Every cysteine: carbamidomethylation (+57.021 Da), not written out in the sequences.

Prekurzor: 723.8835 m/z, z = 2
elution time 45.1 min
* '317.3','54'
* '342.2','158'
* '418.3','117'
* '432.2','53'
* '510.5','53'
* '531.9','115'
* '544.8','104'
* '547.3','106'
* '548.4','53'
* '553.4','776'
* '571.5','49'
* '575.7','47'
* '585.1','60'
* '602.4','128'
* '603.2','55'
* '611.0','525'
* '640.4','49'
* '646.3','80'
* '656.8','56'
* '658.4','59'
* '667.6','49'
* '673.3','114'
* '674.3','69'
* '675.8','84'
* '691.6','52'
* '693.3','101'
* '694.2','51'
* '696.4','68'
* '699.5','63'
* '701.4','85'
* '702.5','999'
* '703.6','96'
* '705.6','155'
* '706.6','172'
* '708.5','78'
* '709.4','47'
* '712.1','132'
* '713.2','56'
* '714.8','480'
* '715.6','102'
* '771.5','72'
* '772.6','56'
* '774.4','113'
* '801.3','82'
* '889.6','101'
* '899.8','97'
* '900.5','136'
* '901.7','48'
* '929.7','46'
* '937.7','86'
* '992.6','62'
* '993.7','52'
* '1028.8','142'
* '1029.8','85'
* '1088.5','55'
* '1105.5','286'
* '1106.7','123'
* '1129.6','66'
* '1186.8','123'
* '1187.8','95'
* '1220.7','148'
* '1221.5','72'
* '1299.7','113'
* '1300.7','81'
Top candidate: ILDPAYQVDK[Carbamyl]GGK
Confidence in the match: very likely
Modified residues: carbamylation on K10; Formula: C64H103N17O21; Monoisotopic mass: 1445.7514 Da; Bonds covered: 9 of 12; Observed mass: 1445.752 Da; Order taken from the database: P4-A5, G11-K13
Peak assignments: 342.2 b3 | 432.2 y4 | 510.5 b5 | 547.3 y5 | 553.4 y10^2 | 611.0 y11^2 | 646.3 y6 | 667.6 y12^2 | 673.3 b6 | 714.8 prec-H2O^2 | 774.4 y7 | 801.3 b7 | 900.5 b8 | 937.7 y8 | 1088.5 y10-NH3 | 1105.5 y10 | 1186.8 b10 | 1187.8 b10 isotope | 1220.7 y11

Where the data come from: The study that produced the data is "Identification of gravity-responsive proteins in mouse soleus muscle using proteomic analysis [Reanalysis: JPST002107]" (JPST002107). The material is from Mus musculus. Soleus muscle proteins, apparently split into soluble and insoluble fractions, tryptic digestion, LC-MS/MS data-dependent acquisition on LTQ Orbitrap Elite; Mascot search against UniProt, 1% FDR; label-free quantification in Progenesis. The protein sample was treated with trypsin for digestion. Spectra from LTQ Orbitrap Elite. Expect fragment mass errors of up to 0.5 m/z.